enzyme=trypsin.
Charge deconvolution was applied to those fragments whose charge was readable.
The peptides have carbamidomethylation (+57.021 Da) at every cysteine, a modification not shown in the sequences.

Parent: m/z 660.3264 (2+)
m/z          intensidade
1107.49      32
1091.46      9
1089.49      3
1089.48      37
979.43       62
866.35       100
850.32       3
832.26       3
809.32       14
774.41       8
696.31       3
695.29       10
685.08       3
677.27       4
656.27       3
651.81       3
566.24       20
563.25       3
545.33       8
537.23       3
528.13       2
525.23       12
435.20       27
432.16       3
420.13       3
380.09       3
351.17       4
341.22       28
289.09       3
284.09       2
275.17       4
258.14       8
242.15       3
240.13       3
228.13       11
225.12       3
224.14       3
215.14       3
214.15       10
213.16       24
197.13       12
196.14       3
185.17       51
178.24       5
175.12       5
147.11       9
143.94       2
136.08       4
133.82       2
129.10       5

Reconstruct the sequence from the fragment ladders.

Precursor (2+) at m/z 660.3264: neutral mass 1318.638 Da.

y ions read from the C-terminal end; the starting point is water plus a proton (19.018):
y1 147.11: +128.09 = K
y2 275.17: +128.06 = Q
y3 435.20: +160.03 = C(+57.02)
y4 566.24: +131.04 = M
y5 695.29: +129.05 = E
y6 809.32: +114.03 = N
y7 866.35: +57.03 = G
y8 979.43: +113.08 = L/I
y9 1107.49: +128.06 = Q
Gap between the last y ion and the whole peptide (MH+): 212.16 = possibly L/I + V (order not shown)

We read the b series from the N-terminus, starting from a proton (1.007):
b2 213.16: +212.15 = possibly L/I + V (order not shown)
b3 341.22: +128.06 = Q

Sequence with mass gaps: (212.15 Da)QLGNEMCQK. Any L could be I.

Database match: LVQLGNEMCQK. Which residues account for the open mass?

The gap of 212.15 is LV, calculated 212.152.
Whole peptide: calculated 1318.637 Da, measured 1318.638.

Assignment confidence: 99%
Matched peaks: 129.10 -> y1-H2O, 147.11 -> y1, 185.17 -> a2, 213.16 -> b2, 214.15 -> int(QL-CO), 228.13 -> int(VQ), 242.15 -> int(QL), 258.14 -> y2-NH3, 275.17 -> y2, 289.09 -> int(CQ), 341.22 -> b3, 420.13 -> int(MCQ), 432.16 -> int(GNEM), 435.20 -> y3, 566.24 -> y4, 651.81 -> precursor-NH3++, 677.27 -> y5-H2O, 695.29 -> y5, 809.32 -> y6, 866.35 -> y7, 979.43 -> y8, 1089.48 -> y9-H2O, 1107.49 -> y9